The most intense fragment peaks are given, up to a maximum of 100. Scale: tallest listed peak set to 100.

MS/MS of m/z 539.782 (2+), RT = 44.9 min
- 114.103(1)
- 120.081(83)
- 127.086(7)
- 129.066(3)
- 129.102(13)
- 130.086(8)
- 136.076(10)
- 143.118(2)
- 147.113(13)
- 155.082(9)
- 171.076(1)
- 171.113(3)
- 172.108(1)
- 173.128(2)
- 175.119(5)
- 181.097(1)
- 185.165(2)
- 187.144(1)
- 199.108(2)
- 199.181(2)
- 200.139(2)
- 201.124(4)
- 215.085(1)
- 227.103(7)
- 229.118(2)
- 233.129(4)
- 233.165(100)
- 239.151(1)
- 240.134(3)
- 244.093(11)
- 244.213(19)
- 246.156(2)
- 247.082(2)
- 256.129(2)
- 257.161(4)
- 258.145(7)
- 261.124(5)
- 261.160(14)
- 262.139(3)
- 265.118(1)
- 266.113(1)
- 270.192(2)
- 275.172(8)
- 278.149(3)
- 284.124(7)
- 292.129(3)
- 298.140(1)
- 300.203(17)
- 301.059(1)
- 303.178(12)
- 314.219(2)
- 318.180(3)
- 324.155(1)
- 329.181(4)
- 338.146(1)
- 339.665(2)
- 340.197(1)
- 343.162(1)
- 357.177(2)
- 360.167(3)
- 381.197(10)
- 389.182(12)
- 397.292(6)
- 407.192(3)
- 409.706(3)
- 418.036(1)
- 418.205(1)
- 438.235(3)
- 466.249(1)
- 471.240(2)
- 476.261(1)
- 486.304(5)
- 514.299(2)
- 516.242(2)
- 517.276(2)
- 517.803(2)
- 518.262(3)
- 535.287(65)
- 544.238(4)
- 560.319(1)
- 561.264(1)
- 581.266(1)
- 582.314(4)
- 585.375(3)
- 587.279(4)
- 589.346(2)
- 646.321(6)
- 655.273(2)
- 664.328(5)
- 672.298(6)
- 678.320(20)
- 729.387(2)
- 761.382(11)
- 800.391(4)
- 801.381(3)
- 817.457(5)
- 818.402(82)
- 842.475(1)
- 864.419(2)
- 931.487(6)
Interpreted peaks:
imm F	120.081
internal GP-CO	127.086
y1-H2O+	129.102
y1-NH3+	130.086
imm Y	136.076
internal IG-CO	143.118
y1+	147.113
internal GP	155.082
internal IG	171.113
internal PE-CO	199.108
internal PE	227.103
internal PY-CO	233.129
a2+	233.165
y2-H2O+	257.161
y2-NH3+	258.145
internal PY	261.124
b2+	261.160
internal GPE-H2O	266.113
y2+	275.172
internal GPE	284.124
internal YQ	292.129
b3+	318.180
y5-NH3++	324.155
y6++	381.197
internal PYQ	389.182
y7++	409.706
y3+	438.235
y8++	466.249
y4-H2O+	517.276
y4-NH3+	518.262
y4+	535.287
y5-H2O+	646.321
y5+	664.328
y6+	761.382
y7-H2O+	800.391
y7-NH3+	801.381
y7+	818.402
y8+	931.487
Putative peptide: FIGPEPYQK (confident)
PTMs: none | Bond coverage: 8 of 8 | Protein match: Peptidase C1A papain C-terminal domain-containing protein (EHI_093970, C4LYI8) | Taxon: Entamoeba histolytica | Precursor neutral mass: 1077.549 Da | Order not shown by the fragments: none

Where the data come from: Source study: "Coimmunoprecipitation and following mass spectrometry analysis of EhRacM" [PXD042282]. Species sampled: Entamoeba histolytica HM-1:IMSS. Proteolysis was carried out with trypsin. Instrument for these spectra: Orbitrap Fusion Lumos.